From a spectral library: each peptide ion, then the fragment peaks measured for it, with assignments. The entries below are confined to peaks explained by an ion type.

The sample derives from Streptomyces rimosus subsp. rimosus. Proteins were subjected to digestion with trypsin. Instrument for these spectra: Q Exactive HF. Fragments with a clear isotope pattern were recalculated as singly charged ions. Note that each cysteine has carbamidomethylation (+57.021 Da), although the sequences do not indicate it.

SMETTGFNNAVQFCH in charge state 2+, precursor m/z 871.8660
[120.0815,24] (immonium F)
[156.0772,73] (y1)
[191.0853,100] (a2)
[219.0806,77] (b2)
[298.0980,14] (y2-H2O)
[316.1089,57] (y2)
[348.1223,31] (b3)
[431.1590,11] (b4-H2O)
[463.1766,63] (y3)
[532.2117,10] (b5-H2O)
[573.2272,26] (y4-H2O)
[574.2092,57] (y4-NH3)
[591.2342,57] (y4)
[690.3035,53] (y5)
[761.3401,31] (y6)
[875.3857,27] (y7)
[989.4288,45] (y8)
[1136.4917,13] (y9)
[1193.5179,48] (y10)
[1294.5702,27] (y11)
[1395.6235,15] (y12)
P(correct): 0.99

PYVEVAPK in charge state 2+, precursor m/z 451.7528
[70.0661,100] (immonium P)
[72.0818,23] (immonium V)
[84.0453,4] (immonium E-H2O)
[84.0817,11] (immonium K-NH3)
[101.1079,2] (immonium K)
[102.0557,3] (immonium E)
[129.1028,14] (y1-H2O)
[130.0869,8] (y1-NH3)
[136.0762,10] (immonium Y)
[147.1134,12] (y1)
[201.1254,3] (VE-CO internal)
[226.1558,10] (y2-H2O)
[229.1193,6] (VE internal)
[233.1293,30] (a2)
[244.1665,39] (y2)
[261.1244,13] (b2)
[315.2039,9] (y3)
[328.1875,5] (VEV internal)
[360.1931,4] (b3)
[392.1828,4] (YVE internal)
[414.2736,3] (y4)
[489.2357,4] (b4)
[543.3155,4] (y5)
[642.3834,12] (y6)
[805.4482,9] (y7)
P(correct): 0.99

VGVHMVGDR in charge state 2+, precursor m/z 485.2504
[72.0816,61] (immonium V)
[88.0400,6] (immonium D)
[104.0534,4] (immonium M)
[110.0718,68] (immonium H)
[112.0873,8] (immonium R-NH3)
[129.1026,21] (a2)
[157.0972,7] (b2)
[158.0924,6] (y1-NH3)
[175.1193,52] (y1)
[237.1352,6] (VH internal)
[269.1057,9] (HM internal)
[294.1554,5] (GVH internal)
[347.1682,10] (y3)
[365.2308,8] (a4)
[393.2244,6] (b4)
[446.2367,30] (y4)
[577.2772,54] (y5)
[714.3362,100] (y6)
[813.4125,5] (y7)
[870.4272,19] (y8)
P(correct): 0.99

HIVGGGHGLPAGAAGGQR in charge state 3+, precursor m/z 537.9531
[141.1026,8] (PA-CO internal)
[169.0978,6] (PA internal)
[175.1195,16] (y1)
[195.0887,4] (GH internal)
[223.1561,21] (a2)
[226.1188,3] (PAG internal)
[251.1511,16] (b2)
[332.2074,3] (b3-H2O)
[414.7288,4] (b9^2)
[417.2199,3] (y4)
[488.2616,6] (y5)
[521.2858,12] (b6)
[559.2971,5] (y6)
[616.3183,24] (y7)
[630.3493,19] (a7)
[658.3435,34] (b7)
[687.3553,26] (y8)
[687.3711,4] (a8)
[715.3665,84] (b8)
[767.3849,5] (y9-NH3)
[784.4080,100] (y9)
[800.4543,17] (a9)
[828.4501,6] (b9)
[897.4966,3] (y10)
[954.5117,9] (y11)
P(correct): 0.99

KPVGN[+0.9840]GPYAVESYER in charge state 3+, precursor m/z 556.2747
[136.0760,50] (immonium Y)
[158.0926,12] (y1-NH3)
[175.1194,84] (y1)
[304.1620,33] (y2)
[326.1809,10] (b7^2)
[467.2234,10] (y3)
[554.2541,51] (y4)
[665.2880,19] (y5-H2O)
[683.3008,100] (y5)
[782.3692,43] (y6)
[786.4165,10] (a8)
[814.4092,37] (b8)
[853.4037,21] (y7)
[885.4468,67] (b9)
P(correct): 0.90